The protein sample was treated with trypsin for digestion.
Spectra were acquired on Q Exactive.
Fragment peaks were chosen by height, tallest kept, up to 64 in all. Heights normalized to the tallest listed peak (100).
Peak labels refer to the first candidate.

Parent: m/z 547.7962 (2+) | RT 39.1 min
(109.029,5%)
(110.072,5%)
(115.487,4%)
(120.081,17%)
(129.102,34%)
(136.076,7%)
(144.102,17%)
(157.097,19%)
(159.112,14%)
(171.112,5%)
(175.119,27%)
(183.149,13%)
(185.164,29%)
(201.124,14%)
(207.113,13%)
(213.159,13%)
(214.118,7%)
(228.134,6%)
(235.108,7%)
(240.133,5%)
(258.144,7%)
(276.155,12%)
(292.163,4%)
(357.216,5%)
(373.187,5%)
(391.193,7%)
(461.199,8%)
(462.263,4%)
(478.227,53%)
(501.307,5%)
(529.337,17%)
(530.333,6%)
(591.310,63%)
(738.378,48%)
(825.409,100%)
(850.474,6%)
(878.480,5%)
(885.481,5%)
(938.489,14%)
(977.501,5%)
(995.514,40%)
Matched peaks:
y1	175.12
y3	391.19
y4	478.23
y5	591.31
y6	738.38
y7	825.41
y8	938.49
y9	995.51
b2	157.10
b4	357.22
y4-17	461.20
y9-18	977.50
a2	129.10
internal GL	171.11
internal LS	201.12
internal SF-28	207.11
internal SF	235.11
internal GLS-18	240.13
internal GLS	258.14
immonium F	120.08
Match: VGLSFISSER
Match confidence: almost certain, 99%
Calculated mass: 1093.5768 Da
Precursor error: +1.0 ppm
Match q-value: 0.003
Observed mass: 1093.578 Da
Order not fixed by the main ion series: S8-E9